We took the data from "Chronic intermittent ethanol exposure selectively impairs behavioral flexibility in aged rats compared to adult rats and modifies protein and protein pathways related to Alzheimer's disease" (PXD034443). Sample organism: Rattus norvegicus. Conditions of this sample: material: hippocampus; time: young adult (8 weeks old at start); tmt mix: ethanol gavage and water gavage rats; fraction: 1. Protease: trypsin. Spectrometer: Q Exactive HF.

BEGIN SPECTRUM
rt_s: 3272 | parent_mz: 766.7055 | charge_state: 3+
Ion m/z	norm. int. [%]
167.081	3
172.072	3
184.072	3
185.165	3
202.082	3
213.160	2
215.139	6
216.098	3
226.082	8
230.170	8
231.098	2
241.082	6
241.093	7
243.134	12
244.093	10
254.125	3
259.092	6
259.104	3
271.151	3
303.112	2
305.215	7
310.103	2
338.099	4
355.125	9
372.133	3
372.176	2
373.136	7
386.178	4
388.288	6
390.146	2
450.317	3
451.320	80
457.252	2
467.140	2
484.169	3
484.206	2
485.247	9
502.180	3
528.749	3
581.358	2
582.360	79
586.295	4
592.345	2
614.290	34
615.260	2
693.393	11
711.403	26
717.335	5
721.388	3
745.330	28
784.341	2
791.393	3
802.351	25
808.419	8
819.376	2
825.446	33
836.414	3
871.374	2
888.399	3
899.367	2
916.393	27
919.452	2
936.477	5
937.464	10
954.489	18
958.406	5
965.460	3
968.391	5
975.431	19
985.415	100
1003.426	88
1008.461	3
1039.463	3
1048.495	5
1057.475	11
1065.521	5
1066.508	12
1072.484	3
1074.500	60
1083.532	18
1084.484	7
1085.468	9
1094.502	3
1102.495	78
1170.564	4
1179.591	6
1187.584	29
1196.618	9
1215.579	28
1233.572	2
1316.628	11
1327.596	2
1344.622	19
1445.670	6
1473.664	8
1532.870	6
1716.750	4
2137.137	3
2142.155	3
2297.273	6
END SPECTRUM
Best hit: NRDVEMGNSVIEENEMK(+304.21)
Est. probability: 99%
Modifications: a TMTpro tag on K17
Theoretical neutral mass: 2297.0952 Da
Intensity explained: 89%
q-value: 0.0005
Precursor neutral mass: 2297.095 Da
Stretches of unproven order: N1-R2
Explained peaks: 451.320 y1, 582.360 y2, 711.403 y3, 825.446 y4, 954.489 y5, 1083.532 y6, 1196.618 y7, 271.151 b2, 386.178 b3, 485.247 b4, 614.290 b5, 745.330 b6, 802.351 b7, 916.393 b8, 1003.426 b9, 1102.495 b10, 1215.579 b11, 1344.622 b12, 1473.664 b13, 1716.750 b15, 693.393 y3-H2O, 808.419 y4-NH3, 936.477 y5-H2O, 937.464 y5-NH3, 1065.521 y6-H2O, 1066.508 y6-NH3, 1179.591 y7-NH3, 254.125 b2-NH3, 784.341 b7-H2O, 899.367 b8-NH3, 985.415 b9-H2O, 1084.484 b10-H2O, 1085.468 b10-NH3, 1327.596 b12-NH3, 457.252 a4, 586.295 a5, 717.335 a6, 888.399 a8, 975.431 a9, 1074.500 a10, 1187.584 a11, 1316.628 a12, 1445.670 a13, 172.072 GN internal, 184.072 NS-H2O internal, 185.165 VI-CO internal, 202.082 NS internal, 213.160 VI internal, 215.139 IE-CO internal, 216.098 EN-CO internal, 226.082 EN-H2O internal, 231.098 EE-CO internal, 241.082 EE-H2O internal, 241.093 GNS-H2O internal, 243.134 IE internal, 244.093 EN internal, 259.092 EE internal, 259.104 GNS internal, 303.112 MGN internal, 355.125 EEN-H2O internal, 372.176 IEE internal, 373.136 EEN internal, 390.146 MGNS internal, 502.180 EENE internal, 305.215 cleaved tag